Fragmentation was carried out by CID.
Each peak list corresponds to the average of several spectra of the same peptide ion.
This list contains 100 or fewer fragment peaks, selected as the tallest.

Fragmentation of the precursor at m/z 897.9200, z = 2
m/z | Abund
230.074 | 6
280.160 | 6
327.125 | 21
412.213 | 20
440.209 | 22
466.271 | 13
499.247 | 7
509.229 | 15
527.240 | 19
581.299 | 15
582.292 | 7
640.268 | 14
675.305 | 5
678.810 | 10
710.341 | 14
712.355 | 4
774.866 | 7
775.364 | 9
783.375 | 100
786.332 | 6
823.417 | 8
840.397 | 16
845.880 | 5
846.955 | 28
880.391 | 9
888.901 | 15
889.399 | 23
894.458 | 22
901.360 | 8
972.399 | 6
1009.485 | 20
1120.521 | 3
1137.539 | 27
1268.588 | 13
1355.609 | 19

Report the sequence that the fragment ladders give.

The precursor sits at m/z 897.9200 with charge 2+, so the neutral mass is 1793.825 Da.

y-ion series, C-terminus onward, starting at 19.018 (water plus a proton):
y(n) 466.271: +447.253 = a gap of unknown composition
y(n) 581.299: +115.028 = D
y(n) 710.341: +129.042 = E
y(n) 823.417: +113.076 = L/I
y(n) 894.458: +71.041 = A
y(n) 1009.485: +115.027 = D
y(n) 1137.539: +128.054 = Q
y(n) 1268.588: +131.049 = M
y(n) 1355.609: +87.021 = S
Whole peptide (MH+) minus the last y ion: 439.22 = a gap of unknown composition

Start at 1.007 (a proton) and follow the b series from the N-terminus:
b2 230.074: +229.067 = maybe D + N; order not shown
b3 327.125: +97.051 = P
b4 440.209: +113.084 = L/I
b5 527.240: +87.031 = S
b7 786.332: +259.092 = maybe C + R, or M + Q; order not shown
b8 901.360: +115.028 = D
b9 972.399: +71.039 = A

Partial sequence: {229.067}PLSMQDALED{447.253}. L = Leu or Ile.

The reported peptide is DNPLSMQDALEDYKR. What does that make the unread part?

229.067 Da is DN, whose residues add up to 229.070.
447.253 Da is YKR, whose residues add up to 447.259.
Calculated mass 1793.825 Da; observed 1793.825 Da.

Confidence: confident, 99%
Fragment assignments: 783.375 -> y13^2, 1137.539 -> y9, 889.399 -> parent-NH3^2, 440.209 -> b4, 894.458 -> y7, 327.125 -> b3, 412.213 -> a4, 1009.485 -> y8, 527.240 -> b5, 1355.609 -> y11, 840.397 -> y14^2, 581.299 -> y4, 888.901 -> parent-H2O^2, 509.229 -> b5-H2O, 640.268 -> b6-H2O, 710.341 -> y5, 1268.588 -> y10, 466.271 -> y3, 775.364 -> y13-NH3^2 isotope, 823.417 -> y6, 901.360 -> b8, 774.866 -> y13-NH3^2, 499.247 -> a5, 230.074 -> b2, 972.399 -> b9, 786.332 -> b7, 1120.521 -> y9-NH3